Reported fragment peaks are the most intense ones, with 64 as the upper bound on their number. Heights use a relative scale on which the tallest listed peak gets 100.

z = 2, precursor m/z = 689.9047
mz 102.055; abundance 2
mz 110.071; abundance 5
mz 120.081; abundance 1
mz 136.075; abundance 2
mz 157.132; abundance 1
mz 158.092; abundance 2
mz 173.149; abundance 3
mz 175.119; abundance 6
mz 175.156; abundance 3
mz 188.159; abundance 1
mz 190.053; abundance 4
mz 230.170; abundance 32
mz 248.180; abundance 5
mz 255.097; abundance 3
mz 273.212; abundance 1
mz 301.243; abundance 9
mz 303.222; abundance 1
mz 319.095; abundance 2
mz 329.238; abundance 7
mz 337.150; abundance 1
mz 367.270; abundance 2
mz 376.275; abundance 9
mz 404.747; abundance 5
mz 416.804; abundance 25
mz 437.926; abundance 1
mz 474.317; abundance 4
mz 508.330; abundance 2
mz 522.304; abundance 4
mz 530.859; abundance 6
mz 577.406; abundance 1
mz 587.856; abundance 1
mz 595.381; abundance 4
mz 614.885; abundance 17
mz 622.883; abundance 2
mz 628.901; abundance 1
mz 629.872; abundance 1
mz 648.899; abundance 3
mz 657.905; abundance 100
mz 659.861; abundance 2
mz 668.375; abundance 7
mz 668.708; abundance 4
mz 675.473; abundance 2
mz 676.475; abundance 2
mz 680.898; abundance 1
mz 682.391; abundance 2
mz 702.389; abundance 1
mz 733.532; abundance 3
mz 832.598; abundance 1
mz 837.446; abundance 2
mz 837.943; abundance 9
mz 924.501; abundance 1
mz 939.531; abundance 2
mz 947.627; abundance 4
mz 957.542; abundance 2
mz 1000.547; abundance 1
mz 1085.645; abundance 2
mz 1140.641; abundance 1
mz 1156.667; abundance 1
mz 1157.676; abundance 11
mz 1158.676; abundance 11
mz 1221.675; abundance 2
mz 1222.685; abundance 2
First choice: (ac)-M(ox)EIDVK(tmt)K(tmt) [0.90]
Theoretical neutral mass: 1377.7943 Da | Share of listed intensity explained: 50% | Backbone bonds with an ion: 6 of 6 | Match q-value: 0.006 | From protein: 1-acyl-sn-glycerol-3-phosphate acyltransferase, putative (PF3D7_1444300, Q8IL28) | Stretches of unproven order: none
Ion assignments: 102.055 Imm-E, 190.053 b1, 230.170 intact tag, 255.097 b2-CH4SO, 319.095 b2, 376.275 y1, 474.317 y4²⁺, 530.859 y5²⁺, 595.381 y6²⁺, 657.905 prec-CH4SO²⁺, 680.898 prec-H2O²⁺, 733.532 y2, 832.598 y3, 939.531 b6-CH4SO, 947.627 y4

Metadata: The sample analysed here came from Plasmodium falciparum. Proteins were digested with trypsin.